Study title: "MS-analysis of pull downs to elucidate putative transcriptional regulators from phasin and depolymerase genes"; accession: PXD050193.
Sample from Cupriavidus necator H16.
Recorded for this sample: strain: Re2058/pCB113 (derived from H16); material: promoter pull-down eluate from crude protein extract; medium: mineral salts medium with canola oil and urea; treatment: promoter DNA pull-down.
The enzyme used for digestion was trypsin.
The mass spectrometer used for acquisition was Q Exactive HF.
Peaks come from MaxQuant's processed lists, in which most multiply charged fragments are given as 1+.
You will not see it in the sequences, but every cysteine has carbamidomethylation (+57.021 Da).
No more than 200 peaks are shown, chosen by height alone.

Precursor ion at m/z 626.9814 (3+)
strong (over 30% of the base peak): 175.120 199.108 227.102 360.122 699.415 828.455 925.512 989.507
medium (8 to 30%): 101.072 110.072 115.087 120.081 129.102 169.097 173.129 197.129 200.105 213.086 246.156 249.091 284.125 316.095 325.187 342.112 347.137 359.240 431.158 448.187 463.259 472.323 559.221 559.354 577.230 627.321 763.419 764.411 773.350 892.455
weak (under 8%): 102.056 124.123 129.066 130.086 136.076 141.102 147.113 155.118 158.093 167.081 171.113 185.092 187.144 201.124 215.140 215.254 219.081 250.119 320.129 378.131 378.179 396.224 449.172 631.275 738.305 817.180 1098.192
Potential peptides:
1. ETM[Oxidation]AQLTVPEGM[Oxidation]SIIAR, confident, 99%
Chemical formula: C78H135N21O28S2
Calculated mass: 1877.9227 Da
Matched intensity: 60%
Backbone bonds with an ion: 11 of 16
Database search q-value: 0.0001
Measured neutral mass: 1877.922 Da
Stretches of unproven order: E1-M3, L6-V8, G11-M12
Labelled peaks: Imm-Q at 101.072, a1+ at 102.056, y1-NH3+ at 158.093, y1+ at 175.120, b2-H2O+ at 213.086, y2+ at 246.156, int PEG at 284.125, int TM[Oxidation]A at 320.129, int M[Oxidation]AQ at 347.137, y3+ at 359.240, b3-H2O+ at 360.122, b3+ at 378.131, b4-H2O+ at 431.158, int TM[Oxidation]AQ at 448.187, b4+ at 449.172, y4+ at 472.323, b5-H2O+ at 559.221, y5+ at 559.354, b5+ at 577.230, int PEGM[Oxidation]SI at 631.275, y7-CH4SO+ at 699.415, y7+ at 763.419, b7-H2O+ at 773.350, y8-CH4SO+ at 828.455, y8+ at 892.455, y9-CH4SO+ at 925.512, y9+ at 989.507